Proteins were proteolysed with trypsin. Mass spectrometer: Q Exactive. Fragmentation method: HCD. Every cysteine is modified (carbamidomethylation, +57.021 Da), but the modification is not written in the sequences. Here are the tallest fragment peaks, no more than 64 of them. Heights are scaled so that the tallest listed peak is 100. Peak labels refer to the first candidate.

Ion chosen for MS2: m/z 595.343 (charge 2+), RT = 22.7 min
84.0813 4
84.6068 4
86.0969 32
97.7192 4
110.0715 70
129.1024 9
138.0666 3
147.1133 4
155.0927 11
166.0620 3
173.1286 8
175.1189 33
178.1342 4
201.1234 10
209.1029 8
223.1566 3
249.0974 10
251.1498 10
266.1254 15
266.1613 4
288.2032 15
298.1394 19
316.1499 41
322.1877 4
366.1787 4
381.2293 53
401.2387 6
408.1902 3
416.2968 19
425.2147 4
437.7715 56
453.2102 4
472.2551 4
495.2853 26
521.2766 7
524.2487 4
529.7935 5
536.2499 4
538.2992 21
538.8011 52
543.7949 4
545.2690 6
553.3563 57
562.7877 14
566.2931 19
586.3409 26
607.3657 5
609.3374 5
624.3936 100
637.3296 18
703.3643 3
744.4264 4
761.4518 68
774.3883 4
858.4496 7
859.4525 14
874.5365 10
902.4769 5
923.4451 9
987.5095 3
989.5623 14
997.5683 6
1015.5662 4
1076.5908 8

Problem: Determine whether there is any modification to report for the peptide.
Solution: Negative.

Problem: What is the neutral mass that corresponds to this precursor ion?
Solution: 1188.671 Da, the result of (m/z minus 1.00728) times 2.

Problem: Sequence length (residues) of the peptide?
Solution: The peptide has 10 residues.

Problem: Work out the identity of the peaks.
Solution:
y1 +R: 175.1189
y2 +L: 288.2032
y3 +K: 416.2968
y4 +H: 553.3563
y5 +A: 624.3936
y6 +H: 761.4518
y6^2+: 381.2293
y7 +L: 874.5365
y7^2+: 437.7715
y8 +D: 989.5623
y8^2+: 495.2853
y9 +S: 1076.5908
y9^2+: 538.8011
b2 +LS: 201.1234
b3 +D: 316.1499
b5 +LH: 566.2931
b6 +A: 637.3296
b7 +H: 774.3883
b8 +K: 902.4769
b9 +L: 1015.5662
y5-NH3: 607.3657
y6-NH3: 744.4264
y9-H2O^2+: 529.7935
b3-H2O: 298.1394
a2: 173.1286
a5: 538.2992
a6: 609.3374
precursor-H2O^2+: 586.3409
internal HA: 209.1029
internal LH-CO: 223.1566
internal LH: 251.1498
internal HK: 266.1613
internal LHA: 322.1877
internal DLH: 366.1787
internal SDLH: 453.2102
imm(K-NH3): 84.0813
imm(L/I): 86.0969
imm(H): 110.0715

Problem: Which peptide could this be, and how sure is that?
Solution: LSDLHAHKLR (0.99)

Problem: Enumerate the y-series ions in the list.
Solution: y1, y2, y3, y4, y5, y6, y7, y8 and y9.

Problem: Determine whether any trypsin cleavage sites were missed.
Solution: Count: 1. Location: after K8.

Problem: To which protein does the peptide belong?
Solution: Hemoglobin subunit alpha (HBA1, P69905), residues 84 to 93 (not unique: other genes encoding it, 1).